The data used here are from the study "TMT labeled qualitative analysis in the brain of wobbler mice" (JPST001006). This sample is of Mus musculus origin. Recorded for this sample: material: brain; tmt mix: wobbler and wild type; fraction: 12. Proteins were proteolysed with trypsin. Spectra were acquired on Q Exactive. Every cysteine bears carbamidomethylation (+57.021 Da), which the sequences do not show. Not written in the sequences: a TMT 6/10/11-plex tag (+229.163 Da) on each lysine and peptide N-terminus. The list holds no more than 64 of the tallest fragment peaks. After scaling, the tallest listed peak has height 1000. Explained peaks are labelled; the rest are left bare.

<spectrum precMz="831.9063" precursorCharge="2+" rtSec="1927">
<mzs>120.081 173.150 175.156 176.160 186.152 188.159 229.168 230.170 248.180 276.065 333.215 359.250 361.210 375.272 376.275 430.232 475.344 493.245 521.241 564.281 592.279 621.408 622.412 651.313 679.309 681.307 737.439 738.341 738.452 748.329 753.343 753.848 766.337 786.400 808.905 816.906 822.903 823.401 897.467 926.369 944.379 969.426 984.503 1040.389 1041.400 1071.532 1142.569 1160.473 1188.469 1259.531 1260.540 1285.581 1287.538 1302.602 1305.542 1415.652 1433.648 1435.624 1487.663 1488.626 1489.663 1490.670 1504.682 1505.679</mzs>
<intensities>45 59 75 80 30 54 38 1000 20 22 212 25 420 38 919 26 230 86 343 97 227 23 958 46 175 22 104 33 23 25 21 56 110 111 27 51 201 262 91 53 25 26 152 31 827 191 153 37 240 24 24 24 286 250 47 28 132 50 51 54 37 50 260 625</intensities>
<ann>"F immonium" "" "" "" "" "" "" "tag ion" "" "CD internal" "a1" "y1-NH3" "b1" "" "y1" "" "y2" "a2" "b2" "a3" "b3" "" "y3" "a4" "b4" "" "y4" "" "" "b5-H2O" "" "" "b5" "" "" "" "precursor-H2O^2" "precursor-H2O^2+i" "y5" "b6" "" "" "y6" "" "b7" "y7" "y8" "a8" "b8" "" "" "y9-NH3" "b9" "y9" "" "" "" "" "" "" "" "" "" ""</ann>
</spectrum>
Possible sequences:
* MCASSCDFVK, confident, 99%
Modified residues: only the fixed ones
Calculated mass: 1661.7981 Da
Precursor mass error: -0.0 ppm
Share of listed intensity explained: 78%
Backbone bonds with an ion: 9 of 9
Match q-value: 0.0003
Source protein: Lymphocyte antigen 6H (Ly6h, Q9WUC3)
Taxon: Mus musculus
Measured neutral mass: 1661.798 Da
Stretches of unproven order: none